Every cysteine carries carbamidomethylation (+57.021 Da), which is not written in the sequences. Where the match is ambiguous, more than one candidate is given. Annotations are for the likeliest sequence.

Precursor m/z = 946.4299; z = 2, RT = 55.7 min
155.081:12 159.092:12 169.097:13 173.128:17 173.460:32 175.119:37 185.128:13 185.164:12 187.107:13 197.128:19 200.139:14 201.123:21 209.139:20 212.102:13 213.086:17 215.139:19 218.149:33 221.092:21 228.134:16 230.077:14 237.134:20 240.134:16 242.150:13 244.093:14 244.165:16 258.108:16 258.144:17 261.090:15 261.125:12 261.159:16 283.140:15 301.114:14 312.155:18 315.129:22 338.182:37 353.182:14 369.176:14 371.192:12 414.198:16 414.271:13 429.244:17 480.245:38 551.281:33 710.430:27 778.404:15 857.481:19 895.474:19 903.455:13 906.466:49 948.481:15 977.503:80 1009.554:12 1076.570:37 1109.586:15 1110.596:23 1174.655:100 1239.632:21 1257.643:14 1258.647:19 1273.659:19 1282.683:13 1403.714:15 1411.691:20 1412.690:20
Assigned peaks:
y4	480.245
y5	551.281
y7	778.404
y9	906.466
y10	977.503
y11	1076.570
y12	1239.632
y14	1411.691
b2	221.092
y2-H2O	258.144
VAG internal	228.134
IAG internal	242.150
y14 isotope	1412.690
Top candidate: YGMEGDYVAGANIAGFEK [0.99]
Formula: C84H122N20O28S | Monoisotopic mass: 1890.8458 Da | Precursor mass error: -0.3 ppm | Share of listed intensity explained: 28% | Observed mass: 1890.845 Da | Stretches of unproven order: Y1-G2, M3-E4, G5-D6, G10-A11, N12-I13, G15-K18

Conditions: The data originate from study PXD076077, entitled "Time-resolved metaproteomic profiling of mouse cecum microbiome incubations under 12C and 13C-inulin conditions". The sample was digested using trypsin. Mass spectrometer: Orbitrap Fusion. Fragmentation method: HCD.